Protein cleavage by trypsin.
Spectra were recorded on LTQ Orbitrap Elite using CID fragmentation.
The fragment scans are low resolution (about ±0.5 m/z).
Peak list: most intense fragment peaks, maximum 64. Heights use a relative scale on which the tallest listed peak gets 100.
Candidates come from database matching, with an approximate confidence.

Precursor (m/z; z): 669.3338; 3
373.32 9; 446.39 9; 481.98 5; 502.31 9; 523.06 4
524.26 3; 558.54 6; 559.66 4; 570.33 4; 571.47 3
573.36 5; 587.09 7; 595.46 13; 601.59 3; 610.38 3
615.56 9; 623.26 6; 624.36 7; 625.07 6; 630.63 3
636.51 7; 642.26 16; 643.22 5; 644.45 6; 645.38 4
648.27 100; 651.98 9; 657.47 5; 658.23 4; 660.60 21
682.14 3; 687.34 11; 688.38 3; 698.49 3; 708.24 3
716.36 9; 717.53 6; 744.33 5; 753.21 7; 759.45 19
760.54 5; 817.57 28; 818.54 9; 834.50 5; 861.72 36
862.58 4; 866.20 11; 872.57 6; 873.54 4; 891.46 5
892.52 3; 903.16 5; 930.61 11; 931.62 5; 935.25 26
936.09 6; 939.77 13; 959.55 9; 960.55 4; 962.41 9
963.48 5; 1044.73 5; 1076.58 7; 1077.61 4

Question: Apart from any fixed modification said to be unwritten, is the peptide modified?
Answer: Yes, it is modified: oxidation on M2.

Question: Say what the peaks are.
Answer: 373.32 -> y3 +PEK | 615.56 -> y5 +NK | 716.36 -> y6 +T | 817.57 -> y7 +T | 930.61 -> y8 +L | 1044.73 -> y9 +N | 523.06 -> y9^2 | 558.54 -> y10^2 +A | 660.60 -> y12^2 +FG | 861.72 -> y16^2 | 935.25 -> y17^2 +M(ox) | 687.34 -> b6 | 834.50 -> b7 +F | 891.46 -> b8 +G | 446.39 -> b8^2 | 962.41 -> b9 +A | 481.98 -> b9^2 | 1076.58 -> b10 +N | 595.46 -> b11^2 +L | 866.20 -> b16^2 | 698.49 -> y6-H2O | 688.38 -> b6+i | 818.54 -> y7+i | 892.52 -> b8+i | 931.62 -> y8+i | 963.48 -> b9+i | 1077.61 -> b10+i

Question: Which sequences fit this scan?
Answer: HM(ox)SSLDFGANLTTNKPEK
Chance of being right: 99%

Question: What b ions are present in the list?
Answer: b6, b7, b8, b9, b10, b11 and b16.

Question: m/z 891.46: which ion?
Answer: m/z 891.46 is due to b8, that is, the first 8 residues (HMSSLDFG), charge 1+.